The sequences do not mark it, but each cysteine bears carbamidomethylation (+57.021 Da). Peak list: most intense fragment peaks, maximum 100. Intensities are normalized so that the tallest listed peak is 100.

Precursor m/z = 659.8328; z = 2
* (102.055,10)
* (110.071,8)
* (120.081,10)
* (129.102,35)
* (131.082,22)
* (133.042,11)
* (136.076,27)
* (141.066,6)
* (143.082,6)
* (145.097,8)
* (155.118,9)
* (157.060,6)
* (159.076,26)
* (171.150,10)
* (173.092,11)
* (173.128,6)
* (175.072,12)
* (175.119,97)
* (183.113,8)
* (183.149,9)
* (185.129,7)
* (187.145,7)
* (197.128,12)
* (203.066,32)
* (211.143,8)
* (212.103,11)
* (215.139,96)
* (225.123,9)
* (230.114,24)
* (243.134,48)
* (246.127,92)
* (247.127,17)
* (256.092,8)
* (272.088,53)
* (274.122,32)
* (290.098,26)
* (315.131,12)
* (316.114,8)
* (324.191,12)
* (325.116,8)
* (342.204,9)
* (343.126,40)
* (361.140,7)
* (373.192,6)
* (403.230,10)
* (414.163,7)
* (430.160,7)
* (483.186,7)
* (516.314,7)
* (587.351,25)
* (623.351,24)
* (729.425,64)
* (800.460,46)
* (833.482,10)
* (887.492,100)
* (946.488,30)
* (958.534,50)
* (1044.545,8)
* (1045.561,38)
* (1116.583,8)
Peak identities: 175.119 [y1 +R], 403.230 [y3 +LD], 516.314 [y4 +L], 587.351 [y5 +A], 729.425 [y7 +AA], 800.460 [y8 +A], 887.492 [y9 +S], 958.534 [y10 +A], 203.066 [b2 +SD], 290.098 [b3 +S], 272.088 [b3-H2O], 343.126 [b4-H2O], 414.163 [b5-H2O], 175.072 [a2], 131.082 [internal-SA-CO], 141.066 [internal-SA-H2O], 143.082 [internal-AA], 159.076 [internal-SA], 185.129 [internal-AL], 212.103 [internal-SAA-H2O], 230.114 [internal-SAA], 342.204 [internal-LLD]
Possible peptides:
1. SDSAASAAAALLDR: confident
Modified residues: none
Calculated mass: 1317.6525 Da
Bond coverage: 10 of 13
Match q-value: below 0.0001
Stretches of unproven order: S1-D2, L12-D13

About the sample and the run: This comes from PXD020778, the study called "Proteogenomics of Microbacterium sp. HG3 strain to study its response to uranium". This one is from Microbacterium sp. Proteins were subjected to digestion with trypsin. Instrument of acquisition: Q Exactive HF.